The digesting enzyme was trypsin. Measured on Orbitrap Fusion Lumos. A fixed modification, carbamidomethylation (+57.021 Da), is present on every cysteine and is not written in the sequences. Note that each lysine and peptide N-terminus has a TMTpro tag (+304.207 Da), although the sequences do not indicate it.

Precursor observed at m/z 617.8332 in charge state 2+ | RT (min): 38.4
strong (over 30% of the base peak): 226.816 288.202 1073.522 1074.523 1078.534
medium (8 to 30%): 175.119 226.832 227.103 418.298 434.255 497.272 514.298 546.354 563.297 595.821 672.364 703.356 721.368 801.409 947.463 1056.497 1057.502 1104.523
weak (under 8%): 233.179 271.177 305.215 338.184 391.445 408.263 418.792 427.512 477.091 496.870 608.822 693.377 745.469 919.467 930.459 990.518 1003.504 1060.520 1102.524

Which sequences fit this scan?
EQ[Deamidated]GTPEIR (confidence 0.99)

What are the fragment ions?
175.119 y1; 288.202 y2; 514.298 y4; 672.364 y6; 801.409 y7; 434.255 b1; 563.297 b2; 721.368 b4; 947.463 b6; 271.177 y2-NH3; 497.272 y4-NH3; 703.356 b4-H2O; 693.377 a4; 919.467 a6; 608.822 prec-H2O++; 305.215 tag ion

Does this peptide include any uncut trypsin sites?
None were missed.